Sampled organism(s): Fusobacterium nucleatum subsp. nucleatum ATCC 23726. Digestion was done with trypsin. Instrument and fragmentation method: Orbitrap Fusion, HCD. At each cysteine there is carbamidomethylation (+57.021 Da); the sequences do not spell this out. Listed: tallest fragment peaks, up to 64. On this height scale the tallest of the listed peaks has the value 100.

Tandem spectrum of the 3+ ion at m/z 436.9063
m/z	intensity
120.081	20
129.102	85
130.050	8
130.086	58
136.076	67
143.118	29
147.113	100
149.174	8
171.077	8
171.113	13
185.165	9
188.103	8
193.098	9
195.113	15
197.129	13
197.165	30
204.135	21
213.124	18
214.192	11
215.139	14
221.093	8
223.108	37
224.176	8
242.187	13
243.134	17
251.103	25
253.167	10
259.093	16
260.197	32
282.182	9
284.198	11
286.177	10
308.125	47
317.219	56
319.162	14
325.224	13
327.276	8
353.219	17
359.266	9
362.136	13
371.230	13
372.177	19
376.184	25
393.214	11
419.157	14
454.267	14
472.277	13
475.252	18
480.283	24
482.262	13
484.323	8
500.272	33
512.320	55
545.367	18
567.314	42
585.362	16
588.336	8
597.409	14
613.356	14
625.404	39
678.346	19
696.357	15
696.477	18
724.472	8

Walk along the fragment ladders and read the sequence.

Precursor: m/z 436.9063; charge: 3+; neutral mass: 1307.697 Da.

The y ladder begins at 19.018 (water plus a proton) and is read from the C-terminus:
y1 147.113: +128.095 = K
y2 260.197: +113.084 = L/I
y3 317.219: +57.022 = G
y4 480.283: +163.064 = Y
y5 567.314: +87.031 = S
y6 696.357: +129.043 = E
Final y -> MH+: 612.35 = a gap that this step does not resolve

Starting from a proton (1.007), the b series reads from the N-terminus:
b2 242.187: +241.180 = a gap that fits K + L/I (order open)
b3 371.230: +129.043 = E
b4 500.272: +129.042 = E
b5 613.356: +113.084 = L/I

What the steps support is <gap 241.180>EELESYGLK; they leave the rest open. Mass does not tell L from I, so L stands for either.

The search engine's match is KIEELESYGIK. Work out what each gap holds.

241.180 Da is KI, whose residues add up to 241.179.
Whole peptide: calculated 1307.697 Da, measured 1307.697.

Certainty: 99%
Interpreted peaks:
129.102  y1-18
130.086  y1-17
136.076  imm Y
147.113  y1
214.192  a2
224.176  b2-18
242.187  b2
260.197  y2
308.125  int. SYG
317.219  y3
353.219  b3-18
371.230  b3
372.177  int. IEE
472.277  a4
480.283  y4
482.262  b4-18
500.272  b4
567.314  y5
585.362  a5
613.356  b5
678.346  y6-18
696.357  y6